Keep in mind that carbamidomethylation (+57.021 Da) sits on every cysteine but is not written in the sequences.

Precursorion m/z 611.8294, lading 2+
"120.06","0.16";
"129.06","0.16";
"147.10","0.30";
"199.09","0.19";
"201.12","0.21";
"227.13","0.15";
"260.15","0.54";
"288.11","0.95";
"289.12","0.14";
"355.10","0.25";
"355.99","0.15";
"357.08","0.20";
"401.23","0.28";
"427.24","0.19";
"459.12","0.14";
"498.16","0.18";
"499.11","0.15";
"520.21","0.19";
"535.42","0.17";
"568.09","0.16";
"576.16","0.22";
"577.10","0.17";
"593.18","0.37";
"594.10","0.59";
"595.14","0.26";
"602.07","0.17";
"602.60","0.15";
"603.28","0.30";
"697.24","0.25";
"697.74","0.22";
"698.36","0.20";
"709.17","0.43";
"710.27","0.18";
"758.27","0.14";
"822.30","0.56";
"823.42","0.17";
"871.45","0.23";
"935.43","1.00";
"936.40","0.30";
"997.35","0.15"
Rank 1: TWLLSM(ox)IQSK
Match probability: 0.90
Not ruled out: none in contention
PTMs: oxidation on M6
Monoisotopic mass: 1221.6427 Da
Mass error: +1.2 ppm
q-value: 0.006
Protein match: Nuclear RNA export factor 1 (Nxf1, Q99JX7)
Protein positions: 132-141
Species: Mus musculus
Neutral mass: 1221.644 Da
Order taken from the database: T1-W2, S5-S9
Assignments: 129.06 y1-18, 147.10 y1, 260.15 a2, 288.11 b2, 355.10 y6^2, 401.23 b3, 602.60 p-18^2, 709.17 y6, 710.27 y6 iso1, 822.30 y7, 823.42 y7 iso1, 935.43 y8, 936.40 y8 iso1

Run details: This sample is of Mus musculus origin. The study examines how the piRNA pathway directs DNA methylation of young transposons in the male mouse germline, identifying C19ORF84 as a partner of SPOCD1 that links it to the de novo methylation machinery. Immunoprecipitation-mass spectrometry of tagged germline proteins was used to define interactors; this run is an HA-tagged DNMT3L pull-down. Protease for the digest: trypsin. Acquisition details: instrument Orbitrap Fusion Lumos, fragmentation HCD. Low-resolution MS/MS; allow 0.5 m/z on fragment masses.